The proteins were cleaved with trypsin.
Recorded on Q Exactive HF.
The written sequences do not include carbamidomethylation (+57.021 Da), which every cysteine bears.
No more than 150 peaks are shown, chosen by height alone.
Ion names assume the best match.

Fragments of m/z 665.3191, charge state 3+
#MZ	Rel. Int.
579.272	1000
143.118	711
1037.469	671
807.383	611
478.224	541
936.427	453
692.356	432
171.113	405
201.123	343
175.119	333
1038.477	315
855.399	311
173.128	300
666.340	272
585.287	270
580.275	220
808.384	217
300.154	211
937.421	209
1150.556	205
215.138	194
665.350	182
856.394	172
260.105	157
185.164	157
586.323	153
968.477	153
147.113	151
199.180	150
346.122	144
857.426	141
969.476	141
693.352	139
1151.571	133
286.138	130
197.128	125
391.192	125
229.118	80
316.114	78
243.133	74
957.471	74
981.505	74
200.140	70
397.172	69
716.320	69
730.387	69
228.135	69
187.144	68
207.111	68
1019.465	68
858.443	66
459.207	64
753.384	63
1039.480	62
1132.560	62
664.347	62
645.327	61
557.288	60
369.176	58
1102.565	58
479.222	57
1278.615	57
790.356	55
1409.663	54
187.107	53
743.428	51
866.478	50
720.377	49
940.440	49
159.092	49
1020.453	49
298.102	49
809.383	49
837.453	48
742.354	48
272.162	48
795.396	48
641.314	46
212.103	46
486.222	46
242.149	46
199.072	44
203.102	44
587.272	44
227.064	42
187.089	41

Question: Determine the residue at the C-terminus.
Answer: Arginine, i.e. R.

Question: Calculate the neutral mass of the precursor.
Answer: The m/z less the proton mass (1.00728), all multiplied by 3, is 1992.935 Da.

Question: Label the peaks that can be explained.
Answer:
175.119  y1
391.192  y3
478.224  y4
579.272  y5
692.356  y6
807.383  y7
936.427  y8
1037.469  y9
1150.556  y10
1278.615  y11
1409.663  y12
171.113  b2
300.154  b3
486.222  b5
585.287  b6
716.320  b7
957.471  b9
790.356  y7-NH3
1019.465  y9-H2O
1020.453  y9-NH3
940.440  b9-NH3
143.118  a2
272.162  a3
557.288  a6
187.144  internal LT-CO
197.128  internal LT-H2O
201.123  internal DL-CO
215.138  internal LT
229.118  internal DL
242.149  internal QL
243.133  internal LE
260.105  internal MQ
286.138  internal ADV
298.102  internal EAD-H2O
316.114  internal EAD
346.122  internal TED
459.207  internal LTED
580.275  y5 iso1
808.384  y7 iso1
809.383  y7 iso2
1038.477  y9 iso1
1039.480  y9 iso2

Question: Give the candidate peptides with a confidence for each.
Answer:
* GLEADVMQLTEDLTSSER | 99%

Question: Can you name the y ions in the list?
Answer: y1, y3, y4, y5, y6, y7, y8, y9, y10, y11 and y12.

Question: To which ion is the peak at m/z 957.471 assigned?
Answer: m/z: 957.471 | Ion: b9 | Description: the first 9 residues (GLEADVMQL), charge 1+